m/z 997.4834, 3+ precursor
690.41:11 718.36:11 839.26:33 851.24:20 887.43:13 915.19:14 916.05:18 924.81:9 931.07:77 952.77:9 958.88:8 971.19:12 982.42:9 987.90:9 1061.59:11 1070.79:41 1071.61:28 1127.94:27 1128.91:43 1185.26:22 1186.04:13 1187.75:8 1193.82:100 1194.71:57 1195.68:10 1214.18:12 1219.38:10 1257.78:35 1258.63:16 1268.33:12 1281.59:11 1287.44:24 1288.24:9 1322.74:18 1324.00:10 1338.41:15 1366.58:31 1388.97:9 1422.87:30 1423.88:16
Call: SIFEKMDFYGHEELVFARDEETGLK
Estimated confidence: strong, 90%
Formula: C135H200N32O43S | Calculated monoisotopic mass: 2989.4168 Da | Matched intensity: 47% | Bonds covered: 9 of 24 | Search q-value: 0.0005 | From protein: Glu/Leu/Phe/Val dehydrogenase (CPZ25_019405, A0A4P9CF56) | Organism: Eubacterium maltosivorans | Precursor neutral mass: 2989.428 Da | Order taken from the database: S1-I2, F3-E4, F8-G10, H11-E21, T22-G23
Fragment ions: 718.36 = b6-H2O, 851.24 = b7, 887.43 = y15²⁺, 931.07 = y23³⁺, 1070.79 = y18²⁺, 1127.94 = y19²⁺, 1193.82 = y20²⁺, 1257.78 = y21²⁺, 1287.44 = b21²⁺, 1366.58 = b23²⁺, 1422.87 = b24²⁺

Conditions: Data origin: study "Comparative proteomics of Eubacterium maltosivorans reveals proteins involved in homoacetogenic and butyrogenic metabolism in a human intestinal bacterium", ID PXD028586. The material is from Eubacterium maltosivorans. The digesting enzyme was trypsin. Spectra from LTQ Orbitrap, fragmentation method CID. Fragment tolerance: 0.5 m/z.